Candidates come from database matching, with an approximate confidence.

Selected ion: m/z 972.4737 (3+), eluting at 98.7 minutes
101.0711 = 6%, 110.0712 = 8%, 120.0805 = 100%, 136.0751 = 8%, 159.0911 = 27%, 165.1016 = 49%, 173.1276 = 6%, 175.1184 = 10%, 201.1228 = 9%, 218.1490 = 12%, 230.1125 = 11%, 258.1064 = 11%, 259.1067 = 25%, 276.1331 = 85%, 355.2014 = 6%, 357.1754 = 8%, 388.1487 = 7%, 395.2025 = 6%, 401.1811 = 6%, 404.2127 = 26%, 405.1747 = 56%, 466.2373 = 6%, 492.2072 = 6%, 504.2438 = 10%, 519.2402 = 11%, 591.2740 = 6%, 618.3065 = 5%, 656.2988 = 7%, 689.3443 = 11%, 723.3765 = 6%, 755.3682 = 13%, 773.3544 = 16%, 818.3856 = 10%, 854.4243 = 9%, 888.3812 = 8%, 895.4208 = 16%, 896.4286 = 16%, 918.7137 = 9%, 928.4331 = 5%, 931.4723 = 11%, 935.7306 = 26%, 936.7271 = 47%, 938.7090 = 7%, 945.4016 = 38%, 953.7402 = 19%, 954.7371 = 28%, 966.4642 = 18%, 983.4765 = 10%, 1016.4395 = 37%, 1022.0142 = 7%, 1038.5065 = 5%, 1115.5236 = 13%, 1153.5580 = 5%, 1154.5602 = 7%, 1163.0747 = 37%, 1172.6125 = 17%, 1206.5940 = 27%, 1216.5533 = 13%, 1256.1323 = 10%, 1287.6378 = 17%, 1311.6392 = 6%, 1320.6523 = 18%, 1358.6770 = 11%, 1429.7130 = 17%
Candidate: FQEVSPWATFGHVAAN(+0.98)GAILEAVDGEAK
P(correct): 99%
Calculated monoisotopic mass: 2914.4137 Da
Intensity explained: 58%
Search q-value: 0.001
Observed mass: 2914.399 Da
Residues whose order the peaks leave open: F1-Q2, P6-V13, G17-I19, G25-E26, A27-K28
Identified fragments: 101.0711 = immonium Q; 110.0712 = immonium H; 120.0805 = immonium F; 159.0911 = immonium W; 201.1228 = y2-NH3; 218.1490 = y2; 230.1125 = int(QE-CO); 258.1064 = int(QE); 259.1067 = b2-NH3; 276.1331 = b2; 357.1754 = int(QEV); 388.1487 = b3-NH3; 401.1811 = y8-NH3²⁺; 404.2127 = y4; 405.1747 = b3; 466.2373 = y9²⁺; 504.2438 = b4; 519.2402 = y5; 591.2740 = b5; 618.3065 = y6; 689.3443 = y7; 818.3856 = y8; 931.4723 = y9; 966.4642 = precursor-H2O³⁺; 1163.0747 = y23²⁺; 1172.6125 = y12; 1206.5940 = y24²⁺; 1256.1323 = y25²⁺; 1287.6378 = y13; 1311.6392 = y26-H2O²⁺; 1320.6523 = y26²⁺; 1358.6770 = y14; 1429.7130 = y15

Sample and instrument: The biological material was derived from Arabidopsis thaliana. The sample: material: root culture anti-GFP immunoprecipitate; genotype: pMDS1-SHR (GFP negative control line). Digested with trypsin. Acquisition instrument: Q Exactive.